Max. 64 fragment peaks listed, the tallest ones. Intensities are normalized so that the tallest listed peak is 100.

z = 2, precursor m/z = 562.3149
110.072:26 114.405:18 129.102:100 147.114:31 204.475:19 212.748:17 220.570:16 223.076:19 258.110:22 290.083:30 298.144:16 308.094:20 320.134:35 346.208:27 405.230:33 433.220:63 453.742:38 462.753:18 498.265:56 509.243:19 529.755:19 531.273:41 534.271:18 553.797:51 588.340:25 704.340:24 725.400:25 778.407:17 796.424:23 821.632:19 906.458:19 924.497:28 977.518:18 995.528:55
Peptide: KAQAHIEAGAK
Chance of being right: 0.99
Also possible: none
Elemental formula: C48H82N16O15 | Theoretical neutral mass: 1122.6146 Da | Error: +0.6 ppm | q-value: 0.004 | Observed mass: 1122.615 Da | Specificity: one end was not made by the enzyme
Identified fragments:
129.102 → y_1-18
498.265 → y_10^2
995.528 → y_10
553.797 → p-17^2
453.742 → b_9^2
147.114 → y_1
924.497 → y_9
346.208 → y_4
110.072 → H immonium
588.340 → y_6
725.400 → y_7
796.424 → y_8
258.110 → internal EAG
977.518 → b_10
462.753 → y_9^2
778.407 → b_7

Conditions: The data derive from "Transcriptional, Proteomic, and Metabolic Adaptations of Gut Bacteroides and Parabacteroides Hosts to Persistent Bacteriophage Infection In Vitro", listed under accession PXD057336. Digest: trypsin. MS2 spectra: HCD, acquired on Orbitrap Exploris 480.